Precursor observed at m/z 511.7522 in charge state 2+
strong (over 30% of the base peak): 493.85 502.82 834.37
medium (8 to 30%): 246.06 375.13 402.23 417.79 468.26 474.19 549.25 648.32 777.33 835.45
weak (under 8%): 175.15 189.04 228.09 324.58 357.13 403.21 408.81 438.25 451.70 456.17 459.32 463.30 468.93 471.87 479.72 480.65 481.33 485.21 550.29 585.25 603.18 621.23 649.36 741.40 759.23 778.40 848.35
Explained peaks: none made
Leading candidate: no peptide assigned
Neutral mass: 1021.490 Da

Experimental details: The enzyme used for digestion was trypsin. The mass spectrometer used was LTQ Orbitrap Velos, with CID as the fragmentation method. Expect fragment mass errors of up to 0.5 m/z.